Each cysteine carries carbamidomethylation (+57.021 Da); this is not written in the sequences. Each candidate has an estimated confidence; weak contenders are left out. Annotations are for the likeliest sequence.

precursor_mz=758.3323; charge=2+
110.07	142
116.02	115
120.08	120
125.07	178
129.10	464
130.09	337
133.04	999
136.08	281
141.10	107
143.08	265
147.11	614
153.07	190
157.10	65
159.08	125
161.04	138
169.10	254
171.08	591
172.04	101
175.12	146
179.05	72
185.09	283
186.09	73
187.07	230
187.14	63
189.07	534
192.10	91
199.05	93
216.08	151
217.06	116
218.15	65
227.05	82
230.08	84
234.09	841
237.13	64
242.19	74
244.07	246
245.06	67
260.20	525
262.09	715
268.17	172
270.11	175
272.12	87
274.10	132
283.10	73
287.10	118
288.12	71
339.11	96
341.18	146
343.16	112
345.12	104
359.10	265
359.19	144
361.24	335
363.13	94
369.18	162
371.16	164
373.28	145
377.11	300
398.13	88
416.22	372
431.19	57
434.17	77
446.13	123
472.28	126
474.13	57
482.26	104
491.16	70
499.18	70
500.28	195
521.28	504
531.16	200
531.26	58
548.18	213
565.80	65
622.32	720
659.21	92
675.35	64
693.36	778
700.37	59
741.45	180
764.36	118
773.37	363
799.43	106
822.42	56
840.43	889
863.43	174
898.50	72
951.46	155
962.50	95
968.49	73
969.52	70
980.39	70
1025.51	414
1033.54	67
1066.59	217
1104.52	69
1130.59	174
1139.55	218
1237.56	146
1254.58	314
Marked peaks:
m/z 120.08: imm. F
m/z 129.10: y1-H2O
m/z 130.09: y1-NH3
m/z 133.04: a1
m/z 147.11: y1
m/z 186.09: internal GQ
m/z 230.08: internal DN
m/z 234.09: a2
m/z 242.19: y2-H2O
m/z 244.07: b2-H2O
m/z 260.20: y2
m/z 262.09: b2
m/z 287.10: internal DNG
m/z 345.12: internal TCT-H2O
m/z 359.10: b3-H2O
m/z 361.24: y3
m/z 363.13: internal TCT
m/z 377.11: b3
m/z 434.17: internal ATCT
m/z 474.13: b4-NH3
m/z 491.16: b4
m/z 521.28: y4
m/z 622.32: y5
m/z 659.21: b6-NH3
m/z 675.35: y6-H2O
m/z 693.36: y6
m/z 822.42: y7-H2O
m/z 840.43: y7
m/z 951.46: y8-NH3
m/z 968.49: y8
m/z 1025.51: y9
m/z 1139.55: y10
m/z 1237.56: y11-NH3
m/z 1254.58: y11
Likeliest peptide: CTDNGQFATCTLK (0.99)
Mods: only the fixed ones
Monoisotopic mass: 1514.6494 Da
Precursor mass error: +0.5 ppm
Matched intensity: 53%
Observed mass: 1514.650 Da

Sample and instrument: Species listed for the study: Spodoptera frugiperda and Trichoplusia ni. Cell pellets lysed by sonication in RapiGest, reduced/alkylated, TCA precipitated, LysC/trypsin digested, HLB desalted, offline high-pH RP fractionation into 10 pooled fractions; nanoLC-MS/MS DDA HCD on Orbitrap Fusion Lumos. Sample details: strain: Sf21; material: cells; extract: tryptic peptides, high pH reversed-phase prefractionated; method: MaxQuant Andromeda peak list, HCD FTMS. For digestion, trypsin was used. Fragments with a clear isotope pattern were recalculated as singly charged ions.